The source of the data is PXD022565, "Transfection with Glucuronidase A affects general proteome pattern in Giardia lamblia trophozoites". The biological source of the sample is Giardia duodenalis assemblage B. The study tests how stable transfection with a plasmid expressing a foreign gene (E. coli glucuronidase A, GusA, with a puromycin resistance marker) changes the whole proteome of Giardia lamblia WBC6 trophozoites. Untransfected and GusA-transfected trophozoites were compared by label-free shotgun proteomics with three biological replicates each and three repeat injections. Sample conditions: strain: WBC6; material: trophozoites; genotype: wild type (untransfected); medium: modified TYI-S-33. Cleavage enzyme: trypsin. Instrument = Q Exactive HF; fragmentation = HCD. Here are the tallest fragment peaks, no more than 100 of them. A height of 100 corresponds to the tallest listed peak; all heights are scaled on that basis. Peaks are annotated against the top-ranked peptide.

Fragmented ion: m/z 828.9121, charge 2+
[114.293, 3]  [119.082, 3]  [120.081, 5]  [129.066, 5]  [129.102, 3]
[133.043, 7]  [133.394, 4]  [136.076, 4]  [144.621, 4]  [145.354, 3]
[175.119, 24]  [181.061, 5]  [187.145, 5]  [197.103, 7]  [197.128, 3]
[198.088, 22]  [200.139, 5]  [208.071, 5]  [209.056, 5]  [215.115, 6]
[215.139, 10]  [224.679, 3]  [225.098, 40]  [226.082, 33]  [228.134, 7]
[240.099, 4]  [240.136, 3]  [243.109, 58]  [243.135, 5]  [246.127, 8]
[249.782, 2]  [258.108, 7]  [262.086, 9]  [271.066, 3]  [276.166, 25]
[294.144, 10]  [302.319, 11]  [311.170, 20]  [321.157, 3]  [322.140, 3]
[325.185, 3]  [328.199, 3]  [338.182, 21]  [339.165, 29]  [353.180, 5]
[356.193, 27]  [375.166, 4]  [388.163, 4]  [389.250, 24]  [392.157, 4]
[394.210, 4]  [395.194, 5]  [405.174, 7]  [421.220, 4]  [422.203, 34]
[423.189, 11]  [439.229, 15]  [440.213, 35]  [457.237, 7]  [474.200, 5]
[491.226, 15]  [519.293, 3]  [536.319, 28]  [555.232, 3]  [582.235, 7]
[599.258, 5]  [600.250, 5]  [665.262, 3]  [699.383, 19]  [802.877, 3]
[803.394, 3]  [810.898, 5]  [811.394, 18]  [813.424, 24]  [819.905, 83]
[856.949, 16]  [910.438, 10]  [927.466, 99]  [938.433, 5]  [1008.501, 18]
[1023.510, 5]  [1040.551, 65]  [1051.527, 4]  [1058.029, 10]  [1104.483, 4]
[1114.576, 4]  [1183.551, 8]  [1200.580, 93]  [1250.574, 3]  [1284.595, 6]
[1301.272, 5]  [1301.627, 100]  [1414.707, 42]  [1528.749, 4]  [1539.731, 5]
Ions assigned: 175.119 -> y1 +R, 276.166 -> y2 +T, 389.250 -> y3 +L, 536.319 -> y4 +F, 699.383 -> y5 +Y, 813.424 -> y6 +N, 927.466 -> y7 +N, 1040.551 -> y8 +I, 1200.580 -> y9 +C(+57.02), 1301.627 -> y10 +T, 1414.707 -> y11 +L, 1528.749 -> y12 +N, 243.109 -> b2 +QN, 356.193 -> b3 +L, 457.237 -> b4 +T, 519.293 -> y4-NH3, 910.438 -> y7-NH3, 1183.551 -> y9-NH3, 1284.595 -> y10-NH3, 225.098 -> b2-H2O, 226.082 -> b2-NH3, 338.182 -> b3-H2O, 339.165 -> b3-NH3, 439.229 -> b4-H2O, 440.213 -> b4-NH3, 599.258 -> b5-H2O, 1104.483 -> b9-NH3, 215.115 -> a2, 328.199 -> a3, 819.905 -> precursor-H2O++, 187.145 -> internal LT-CO, 197.128 -> internal LT-H2O, 200.139 -> internal NL-CO, 215.139 -> internal LT, 228.134 -> internal NL, 262.086 -> internal TC(+57.02), 375.166 -> internal LTC(+57.02), 388.163 -> internal C(+57.02)IN, 392.157 -> internal NNY, 120.081 -> Imm-F, 133.043 -> Imm-C(cam), 136.076 -> Imm-Y
Ranked matches:
- QNLTC(+57.02)INNYFLTR	near certain, 99%
Mods: carbamidomethylation on C5; Precursor error: +0.4 ppm; Share of listed intensity explained: 73%; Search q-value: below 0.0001